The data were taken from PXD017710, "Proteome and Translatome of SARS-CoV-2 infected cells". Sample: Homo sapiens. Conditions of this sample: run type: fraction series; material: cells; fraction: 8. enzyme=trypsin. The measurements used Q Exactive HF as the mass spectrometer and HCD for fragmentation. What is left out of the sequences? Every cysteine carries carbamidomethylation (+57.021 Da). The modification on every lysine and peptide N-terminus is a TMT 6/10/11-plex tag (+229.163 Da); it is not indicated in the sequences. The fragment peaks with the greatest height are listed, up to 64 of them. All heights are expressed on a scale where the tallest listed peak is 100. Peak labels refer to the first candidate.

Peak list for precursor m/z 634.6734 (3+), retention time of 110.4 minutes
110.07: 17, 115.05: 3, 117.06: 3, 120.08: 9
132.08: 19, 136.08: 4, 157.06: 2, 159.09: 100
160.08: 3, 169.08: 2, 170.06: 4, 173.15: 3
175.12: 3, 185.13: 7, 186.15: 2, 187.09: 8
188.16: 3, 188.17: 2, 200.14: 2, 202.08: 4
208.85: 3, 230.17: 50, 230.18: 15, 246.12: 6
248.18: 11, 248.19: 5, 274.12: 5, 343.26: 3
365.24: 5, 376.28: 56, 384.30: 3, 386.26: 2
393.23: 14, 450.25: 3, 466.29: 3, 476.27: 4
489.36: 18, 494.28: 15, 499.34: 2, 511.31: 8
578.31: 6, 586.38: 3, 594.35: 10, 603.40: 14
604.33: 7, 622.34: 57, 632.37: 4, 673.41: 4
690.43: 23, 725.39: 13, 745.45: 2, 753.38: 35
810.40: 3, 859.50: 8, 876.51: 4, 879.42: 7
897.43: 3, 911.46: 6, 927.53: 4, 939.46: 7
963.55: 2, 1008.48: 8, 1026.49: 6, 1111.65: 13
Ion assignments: 376.28 [y1], 489.36 [y2], 603.40 [y3], 690.43 [y4], 876.51 [y5], 963.55 [y6], 393.23 [b1], 494.28 [b2], 622.34 [b3], 753.38 [b4], 939.46 [b5], 1026.49 [b6], 586.38 [y3-NH3], 673.41 [y4-NH3], 476.27 [b2-H2O], 604.33 [b3-H2O], 1008.48 [b6-H2O], 365.24 [a1], 466.29 [a2], 594.35 [a3], 725.39 [a4], 911.46 [a5], 202.08 [internal-SN], 246.12 [internal-WS-CO], 274.12 [internal-WS], 136.08 [Imm-Y], 159.09 [Imm-W], 230.17 [intact tag]
Top hit: YTQMWSWSNIK (high, 99%)
Backbone bonds with an ion: 10 of 10 | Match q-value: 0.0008 | Source protein: Intermembrane lipid transfer protein VPS13C (VPS13C, Q709C8) | Protein positions: 389-399 | Organism: Homo sapiens | Residues whose order the peaks leave open: none